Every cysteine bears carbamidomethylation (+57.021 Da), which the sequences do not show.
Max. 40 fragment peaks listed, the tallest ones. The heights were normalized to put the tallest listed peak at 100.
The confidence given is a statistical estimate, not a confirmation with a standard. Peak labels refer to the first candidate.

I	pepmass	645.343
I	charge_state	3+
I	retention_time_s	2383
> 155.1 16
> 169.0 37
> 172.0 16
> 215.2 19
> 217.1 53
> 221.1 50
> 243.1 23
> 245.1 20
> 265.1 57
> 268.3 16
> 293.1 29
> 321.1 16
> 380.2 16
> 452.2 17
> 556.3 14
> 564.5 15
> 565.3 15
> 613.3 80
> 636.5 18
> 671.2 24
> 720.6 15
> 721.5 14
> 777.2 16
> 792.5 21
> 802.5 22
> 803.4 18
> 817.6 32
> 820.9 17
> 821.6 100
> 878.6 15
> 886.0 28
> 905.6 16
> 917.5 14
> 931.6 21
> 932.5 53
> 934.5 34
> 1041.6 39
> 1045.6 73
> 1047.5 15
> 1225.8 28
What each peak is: 155.1 y1 | 268.3 y2 | 792.5 y7 | 905.6 y8 | 1041.6 y9 | 565.3 y10^2 | 1225.8 y11 | 613.3 y11^2 | 671.2 y12^2 | 821.6 y15^2 | 886.0 y16^2 | 293.1 b2 | 380.2 b3 | 265.1 a2
Call: YESLTDPSK[Label:13C(6)15N(2)]LDSGK[Label:13C(6)15N(2)]ELK[Label:13C(6)15N(2)], probability 99%
PTMs: a heavy SILAC label on K9, a heavy SILAC label on K14 and a heavy SILAC label on K17; Molecular formula: C65[13C]18H136N14[15N]6O31; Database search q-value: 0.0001; Precursor neutral mass: 1933.007 Da

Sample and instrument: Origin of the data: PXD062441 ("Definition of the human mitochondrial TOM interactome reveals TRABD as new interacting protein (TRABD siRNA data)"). The sample was prepared from Homo sapiens. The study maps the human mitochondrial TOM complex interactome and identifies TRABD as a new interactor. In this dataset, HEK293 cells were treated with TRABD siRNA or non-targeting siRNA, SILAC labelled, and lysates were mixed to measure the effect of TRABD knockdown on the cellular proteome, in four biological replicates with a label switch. The peptides come from proteins digested with trypsin. Run on Orbitrap Ascend, fragmented with HCD. Fragments were measured at unit resolution, so match them within 0.5 m/z.